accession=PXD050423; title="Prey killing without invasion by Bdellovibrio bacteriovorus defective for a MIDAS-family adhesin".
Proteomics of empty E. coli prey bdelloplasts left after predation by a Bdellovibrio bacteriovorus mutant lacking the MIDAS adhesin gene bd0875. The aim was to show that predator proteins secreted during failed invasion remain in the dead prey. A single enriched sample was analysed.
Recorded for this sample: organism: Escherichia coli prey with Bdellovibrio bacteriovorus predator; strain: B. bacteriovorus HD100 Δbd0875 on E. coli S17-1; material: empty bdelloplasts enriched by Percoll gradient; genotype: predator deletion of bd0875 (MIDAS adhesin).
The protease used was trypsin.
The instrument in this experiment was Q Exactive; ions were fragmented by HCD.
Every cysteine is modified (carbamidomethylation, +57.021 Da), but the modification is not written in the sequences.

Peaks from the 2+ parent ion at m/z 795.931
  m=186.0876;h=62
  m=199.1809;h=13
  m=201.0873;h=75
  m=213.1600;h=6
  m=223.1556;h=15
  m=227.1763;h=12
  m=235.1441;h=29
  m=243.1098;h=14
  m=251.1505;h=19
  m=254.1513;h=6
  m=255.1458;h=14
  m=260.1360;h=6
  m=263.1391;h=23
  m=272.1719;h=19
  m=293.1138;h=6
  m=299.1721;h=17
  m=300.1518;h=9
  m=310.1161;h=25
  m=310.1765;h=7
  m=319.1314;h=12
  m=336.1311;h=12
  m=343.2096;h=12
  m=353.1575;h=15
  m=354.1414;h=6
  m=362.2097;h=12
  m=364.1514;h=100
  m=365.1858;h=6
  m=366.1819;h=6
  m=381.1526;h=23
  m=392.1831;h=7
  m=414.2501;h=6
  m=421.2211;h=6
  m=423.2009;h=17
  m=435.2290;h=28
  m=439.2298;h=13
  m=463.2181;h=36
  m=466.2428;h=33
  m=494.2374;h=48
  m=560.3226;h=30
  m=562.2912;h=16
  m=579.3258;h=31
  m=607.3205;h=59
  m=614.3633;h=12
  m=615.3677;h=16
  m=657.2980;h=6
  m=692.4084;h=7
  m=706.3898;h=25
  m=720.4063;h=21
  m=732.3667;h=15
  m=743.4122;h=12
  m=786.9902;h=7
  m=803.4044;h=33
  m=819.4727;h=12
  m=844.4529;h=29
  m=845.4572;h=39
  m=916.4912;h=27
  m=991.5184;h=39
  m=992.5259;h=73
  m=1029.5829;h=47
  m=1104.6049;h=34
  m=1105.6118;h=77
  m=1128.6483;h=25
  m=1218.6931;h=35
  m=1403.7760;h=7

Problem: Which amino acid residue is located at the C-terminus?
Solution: It is lysine (K).

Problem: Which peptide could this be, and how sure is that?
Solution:
1) AEYVVILAGDHIYK - 0.99

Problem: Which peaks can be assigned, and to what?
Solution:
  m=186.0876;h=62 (?)
  m=199.1809;h=13 (?)
  m=201.0873;h=75 (b2)
  m=213.1600;h=6 (?)
  m=223.1556;h=15 (?)
  m=227.1763;h=12 (?)
  m=235.1441;h=29 (?)
  m=243.1098;h=14 (?)
  m=251.1505;h=19 (?)
  m=254.1513;h=6 (?)
  m=255.1458;h=14 (?)
  m=260.1360;h=6 (?)
  m=263.1391;h=23 (?)
  m=272.1719;h=19 (?)
  m=293.1138;h=6 (?)
  m=299.1721;h=17 (?)
  m=300.1518;h=9 (?)
  m=310.1161;h=25 (internal GDH)
  m=310.1765;h=7 (y2)
  m=319.1314;h=12 (?)
  m=336.1311;h=12 (?)
  m=343.2096;h=12 (?)
  m=353.1575;h=15 (?)
  m=354.1414;h=6 (?)
  m=362.2097;h=12 (internal YVV)
  m=364.1514;h=100 (b3)
  m=365.1858;h=6 (?)
  m=366.1819;h=6 (?)
  m=381.1526;h=23 (internal AGDH)
  m=392.1831;h=7 (internal EYV)
  m=414.2501;h=6 (?)
  m=421.2211;h=6 (?)
  m=423.2009;h=17 (internal GDHI)
  m=435.2290;h=28 (?)
  m=439.2298;h=13 (?)
  m=463.2181;h=36 (b4)
  m=466.2428;h=33 (?)
  m=494.2374;h=48 (?)
  m=560.3226;h=30 (y4)
  m=562.2912;h=16 (b5)
  m=579.3258;h=31 (?)
  m=607.3205;h=59 (?)
  m=614.3633;h=12 (y11^2)
  m=615.3677;h=16 (?)
  m=657.2980;h=6 (?)
  m=692.4084;h=7 (?)
  m=706.3898;h=25 (?)
  m=720.4063;h=21 (?)
  m=732.3667;h=15 (y6)
  m=743.4122;h=12 (?)
  m=786.9902;h=7 (?)
  m=803.4044;h=33 (y7)
  m=819.4727;h=12 (?)
  m=844.4529;h=29 (?)
  m=845.4572;h=39 (?)
  m=916.4912;h=27 (y8)
  m=991.5184;h=39 (?)
  m=992.5259;h=73 (?)
  m=1029.5829;h=47 (y9)
  m=1104.6049;h=34 (?)
  m=1105.6118;h=77 (?)
  m=1128.6483;h=25 (y10)
  m=1218.6931;h=35 (?)
  m=1403.7760;h=7 (?)

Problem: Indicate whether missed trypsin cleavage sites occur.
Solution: No, none.

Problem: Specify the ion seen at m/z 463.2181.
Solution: m/z 463.2181 = b4; the first 4 residues (AEYV), charge 1+.

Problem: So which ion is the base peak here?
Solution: The ion observed at m/z 364.1514 is b3. It represents the first 3 residues (AEY), charge 1+.